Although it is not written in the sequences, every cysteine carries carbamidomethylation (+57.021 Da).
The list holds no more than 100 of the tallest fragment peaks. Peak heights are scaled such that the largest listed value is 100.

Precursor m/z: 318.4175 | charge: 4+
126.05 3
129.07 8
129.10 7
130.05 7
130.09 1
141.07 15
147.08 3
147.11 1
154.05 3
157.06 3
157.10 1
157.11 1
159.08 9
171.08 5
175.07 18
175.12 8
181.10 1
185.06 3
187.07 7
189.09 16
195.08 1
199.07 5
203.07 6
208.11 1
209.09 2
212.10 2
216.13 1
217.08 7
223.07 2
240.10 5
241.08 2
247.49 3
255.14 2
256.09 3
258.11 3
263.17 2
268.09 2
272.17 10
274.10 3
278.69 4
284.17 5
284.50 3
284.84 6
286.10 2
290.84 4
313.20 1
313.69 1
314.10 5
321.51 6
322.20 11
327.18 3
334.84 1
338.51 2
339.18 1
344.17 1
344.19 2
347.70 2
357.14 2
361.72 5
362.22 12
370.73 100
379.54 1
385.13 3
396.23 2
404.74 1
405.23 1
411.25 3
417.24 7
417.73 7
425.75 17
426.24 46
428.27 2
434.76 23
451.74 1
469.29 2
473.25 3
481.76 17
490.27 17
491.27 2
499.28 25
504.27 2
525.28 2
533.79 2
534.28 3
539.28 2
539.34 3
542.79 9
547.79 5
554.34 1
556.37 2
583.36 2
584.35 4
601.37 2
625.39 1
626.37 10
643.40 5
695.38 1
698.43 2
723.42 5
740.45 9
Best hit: ADSEQPSKRPR
Estimated confidence: 99%
Calculated mass: 1269.6426 Da
Backbone bonds with an ion: 9 of 10
Organism: Homo sapiens
Observed mass: 1269.641 Da
Stretches of unproven order: A1-D2
Ion assignments: 157.11 y1-H2O | 159.08 a2 | 175.07 int. DS-CO | 175.12 y1 | 185.06 int. DS-H2O | 187.07 b2 | 189.09 int. SE-CO | 199.07 int. SE-H2O | 203.07 int. DS | 216.13 int. SK | 217.08 int. SE | 240.10 int. EQ-H2O | 247.49 y6(3+) | 255.14 y2-NH3 | 256.09 b3-H2O | 258.11 int. EQ | 272.17 y2 | 274.10 b3 | 278.69 y4(2+) | 313.20 y5-H2O(2+) | 313.69 y5-NH3(2+) | 322.20 y5(2+) | 361.72 y6-H2O(2+) | 362.22 y6-NH3(2+) | 370.73 y6(2+) | 385.13 b4-H2O | 411.25 y3-NH3 | 425.75 y7-H2O(2+) | 426.24 y7-NH3(2+) | 428.27 y3 | 434.76 y7(2+) | 469.29 int. PSKR | 490.27 y8-H2O(2+) | 499.28 y8(2+) | 533.79 y9-H2O(2+) | 534.28 y9-NH3(2+) | 539.34 y4-NH3 | 542.79 y9(2+) | 556.37 y4 | 625.39 y5-H2O | 626.37 y5-NH3 | 643.40 y5 | 723.42 y6-NH3 | 740.45 y6

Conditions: The analysed material came from Homo sapiens. Conditions of this sample: clinical group: histologically normal; time: adult; material: natural killer cells; extract: basic reversed-phase peptide fractionation; method: basic reversed-phase fractionation, LTQ Orbitrap Elite; fraction: 05. Cleaved with trypsin. Peptide fragmentation: HCD.